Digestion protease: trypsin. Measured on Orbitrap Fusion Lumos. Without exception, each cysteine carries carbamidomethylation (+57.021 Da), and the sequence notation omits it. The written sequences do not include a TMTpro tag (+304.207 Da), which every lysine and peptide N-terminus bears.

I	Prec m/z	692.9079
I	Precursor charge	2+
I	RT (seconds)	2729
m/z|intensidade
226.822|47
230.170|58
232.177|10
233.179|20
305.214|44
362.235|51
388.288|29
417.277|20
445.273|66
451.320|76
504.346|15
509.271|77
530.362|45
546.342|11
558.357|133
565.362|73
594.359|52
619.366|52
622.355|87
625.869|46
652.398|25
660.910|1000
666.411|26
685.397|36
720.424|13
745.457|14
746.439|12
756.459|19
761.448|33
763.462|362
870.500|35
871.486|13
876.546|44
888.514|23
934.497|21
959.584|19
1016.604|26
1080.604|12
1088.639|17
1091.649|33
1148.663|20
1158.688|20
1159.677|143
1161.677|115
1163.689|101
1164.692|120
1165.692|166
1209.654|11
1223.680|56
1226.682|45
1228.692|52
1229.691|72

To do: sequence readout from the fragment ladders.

The precursor has m/z 692.9079 and charge 2+, which gives a neutral mass of 1383.801 Da.

The y series is read from the C-terminus and starts from water plus a proton (19.018):
y1 451.320: +432.302 = K(+304.21)
y2 565.362: +114.042 = N
y3 666.411: +101.049 = T
y4 763.462: +97.051 = P
y5 876.546: +113.084 = L/I
Spacing between the final y ion and MH+: 508.26 = tentatively G + M(+15.99), after taking off the terminal +304.21, order unknown

Start at 1.007 (a proton) and follow the b series from the N-terminus:
b1 362.235: +361.228 = G with the terminal +304.21
b2 509.271: +147.036 = M(+15.99)
b3 622.355: +113.084 = L/I
b? 934.497: +312.142 = a gap, left open
How far from the last b ion to MH+ minus water? 432.30 = K(+304.21)

The spectrum matches GM[Oxidation]LPTNK, whose calculated mass is 1383.804 Da. The steps do not tell L from I, so the letters chosen there are not shown by the ladders.

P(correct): 0.99
Peaks accounted for: tag ion at 305.214 | b(1) at 362.235 | b(2)-CH4SO at 445.273 | y(1) at 451.320 | b(2) at 509.271 | b(3)-CH4SO at 558.357 | y(2) at 565.362 | a(3) at 594.359 | b(3) at 622.355 | precursor-CH4SO 2+ at 660.910 | y(3) at 666.411 | y(4)-H2O at 745.457 | y(4)-NH3 at 746.439 | b(5)-CH4SO at 756.459 | y(4) at 763.462 | b(6)-CH4SO at 870.500 | y(5) at 876.546 | b(6) at 934.497 | y(6)-CH4SO at 959.584